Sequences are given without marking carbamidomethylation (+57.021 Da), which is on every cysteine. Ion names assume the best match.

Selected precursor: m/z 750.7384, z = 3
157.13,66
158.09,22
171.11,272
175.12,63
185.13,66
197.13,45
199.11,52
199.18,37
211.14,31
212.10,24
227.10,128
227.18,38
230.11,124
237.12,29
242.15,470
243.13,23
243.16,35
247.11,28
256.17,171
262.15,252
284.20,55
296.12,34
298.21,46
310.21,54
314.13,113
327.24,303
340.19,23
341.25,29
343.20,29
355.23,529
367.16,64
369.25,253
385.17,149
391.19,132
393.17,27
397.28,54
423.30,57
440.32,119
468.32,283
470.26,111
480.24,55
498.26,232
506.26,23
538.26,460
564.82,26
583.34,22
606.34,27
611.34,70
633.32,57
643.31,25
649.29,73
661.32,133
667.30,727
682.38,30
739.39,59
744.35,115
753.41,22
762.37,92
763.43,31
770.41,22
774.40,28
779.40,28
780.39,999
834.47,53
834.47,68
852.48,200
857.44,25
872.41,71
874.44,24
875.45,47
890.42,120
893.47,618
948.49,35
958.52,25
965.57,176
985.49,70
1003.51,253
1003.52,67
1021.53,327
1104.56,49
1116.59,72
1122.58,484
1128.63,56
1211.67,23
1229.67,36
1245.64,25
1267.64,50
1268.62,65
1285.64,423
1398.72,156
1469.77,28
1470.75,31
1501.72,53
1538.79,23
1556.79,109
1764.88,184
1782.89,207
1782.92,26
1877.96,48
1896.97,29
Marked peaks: AI-CO internal = 157.13 | y(1)-NH3 = 158.09 | b(2) = 171.11 | y(1) = 175.12 | AI internal = 185.13 | PE-CO internal = 199.11 | IL-CO internal = 199.18 | LP internal = 211.14 | TQ-H2O internal = 212.10 | PE internal = 227.10 | IL internal = 227.18 | TQ internal = 230.11 | b(3) = 242.15 | LE internal = 243.13 | AAI internal = 256.17 | y(2) = 262.15 | PES-H2O internal = 296.12 | AIL internal = 298.21 | PES internal = 314.13 | a(4) = 327.24 | LPE internal = 340.19 | TQL internal = 343.20 | b(4) = 355.23 | AAIL internal = 369.25 | PESA internal = 385.17 | y(3) = 391.19 | YTQ internal = 393.17 | a(5) = 440.32 | b(5) = 468.32 | PESAL internal = 498.26 | LYTQ internal = 506.26 | y(4) = 538.26 | y(5)-H2O = 649.29 | PESALY internal = 661.32 | y(5) = 667.30 | y(6)-H2O = 762.37 | b(8)-H2O = 763.43 | y(6) = 780.39 | b(9)-H2O = 834.47 | b(9) = 852.48 | y(7) = 893.47 | y(16)++ = 948.49 | b(10) = 965.57 | y(8)-H2O = 1003.52 | y(8) = 1021.53 | y(9)-H2O = 1104.56 | y(9) = 1122.58 | b(11) = 1128.63 | b(12)-H2O = 1211.67 | b(12) = 1229.67 | y(10)-H2O = 1267.64 | y(10)-NH3 = 1268.62 | y(10) = 1285.64 | y(11) = 1398.72 | y(12) = 1469.77 | y(13)-H2O = 1538.79 | y(13) = 1556.79 | y(15)-H2O = 1764.88 | y(15) = 1782.89 | y(16)-H2O = 1877.96
ID: VAAILPESALYTQLLEFESR, probability 99%
Modified residues: none | Calculated monoisotopic mass: 2249.1943 Da | Mass error: -0.4 ppm | From protein: SWI/SNF complex component SNF12 homolog (At5g14170, Q9FMT4) | Species: Arabidopsis thaliana

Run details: organism=Arabidopsis thaliana. Proximity labeling (TurboID) was used to identify proteins near the glutaredoxin-like protein ROXY9/CEPD in Arabidopsis roots, to understand how CEPDs activate nitrogen starvation response genes through TGA1/TGA4 transcription factors. Roots from UBQ10:HA2-TurboID-ROXY9 lines (cepd quadruple mutant background) and a UBQ10:HA2-TurboID control line, grown under full-nutrition or full-to-low nitrogen transfer regimes, were biotin-labeled in 4 independent experiments. Sample conditions: strain: Col-0; material: root; treatment: biotin 150 µM, 1 h; extract: streptavidin pull-down of biotinylated proteins. Proteins were cut into peptides with trypsin. Acquisition instrument: Q Exactive HF. Fragments with a clear isotope pattern were recalculated as singly charged ions.